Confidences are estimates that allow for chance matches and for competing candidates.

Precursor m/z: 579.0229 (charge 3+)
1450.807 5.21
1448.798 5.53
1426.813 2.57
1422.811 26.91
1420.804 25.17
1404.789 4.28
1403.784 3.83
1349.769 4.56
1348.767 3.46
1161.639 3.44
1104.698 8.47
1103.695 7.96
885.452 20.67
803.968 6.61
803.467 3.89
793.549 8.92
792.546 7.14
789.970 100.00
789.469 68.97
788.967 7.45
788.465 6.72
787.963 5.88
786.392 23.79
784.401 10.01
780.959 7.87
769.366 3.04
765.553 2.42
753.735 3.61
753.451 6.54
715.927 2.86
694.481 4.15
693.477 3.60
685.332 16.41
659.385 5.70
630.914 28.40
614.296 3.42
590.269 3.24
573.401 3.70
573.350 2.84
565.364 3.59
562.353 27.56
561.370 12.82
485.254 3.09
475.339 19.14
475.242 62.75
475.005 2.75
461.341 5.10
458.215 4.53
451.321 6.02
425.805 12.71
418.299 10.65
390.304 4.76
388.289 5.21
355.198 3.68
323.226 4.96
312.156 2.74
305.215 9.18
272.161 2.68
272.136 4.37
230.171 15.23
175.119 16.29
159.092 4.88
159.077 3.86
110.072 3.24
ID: [TMTpro]-IK[TMTpro]VPVDWNR (confidence 99%)
Modified residues: a TMTpro tag on the N-terminus and a TMTpro tag on K2; Monoisotopic mass: 1734.0438 Da; From protein: Plastin-2 (Lcp1, Q61233); Taxon: Mus musculus
Assignments:
1450.807 5.21 n/a
1448.798 5.53 n/a
1426.813 2.57 n/a
1422.811 26.91 n/a
1420.804 25.17 n/a
1404.789 4.28 n/a
1403.784 3.83 n/a
1349.769 4.56 n/a
1348.767 3.46 n/a
1161.639 3.44 n/a
1104.698 8.47 n/a
1103.695 7.96 n/a
885.452 20.67 y7
803.968 6.61 n/a
803.467 3.89 n/a
793.549 8.92 n/a
792.546 7.14 n/a
789.970 100.00 n/a
789.469 68.97 n/a
788.967 7.45 n/a
788.465 6.72 n/a
787.963 5.88 n/a
786.392 23.79 y6
784.401 10.01 n/a
780.959 7.87 n/a
769.366 3.04 y6-NH3
765.553 2.42 n/a
753.735 3.61 n/a
753.451 6.54 n/a
715.927 2.86 n/a
694.481 4.15 n/a
693.477 3.60 n/a
685.332 16.41 n/a
659.385 5.70 y8^2
630.914 28.40 b6^2
614.296 3.42 n/a
590.269 3.24 y4
573.401 3.70 b5^2
573.350 2.84 precursor-NH3^3
565.364 3.59 n/a
562.353 27.56 n/a
561.370 12.82 n/a
485.254 3.09 n/a
475.339 19.14 b3^2
475.242 62.75 y3
475.005 2.75 n/a
461.341 5.10 n/a
458.215 4.53 y3-NH3
451.321 6.02 n/a
425.805 12.71 b2^2
418.299 10.65 b1
390.304 4.76 a1
388.289 5.21 n/a
355.198 3.68 n/a
323.226 4.96 n/a
312.156 2.74 int(PVD)
305.215 9.18 cleaved tag
272.161 2.68 n/a
272.136 4.37 y2-NH3
230.171 15.23 n/a
175.119 16.29 y1
159.092 4.88 Imm-W
159.077 3.86 n/a
110.072 3.24 n/a

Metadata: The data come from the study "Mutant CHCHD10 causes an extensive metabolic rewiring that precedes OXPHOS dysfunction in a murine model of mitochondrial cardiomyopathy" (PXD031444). Sample from Mus musculus. Sample details: material: heart. Protease for the digest: trypsin. The instrument was Orbitrap Fusion Lumos, and the fragmentation method was HCD.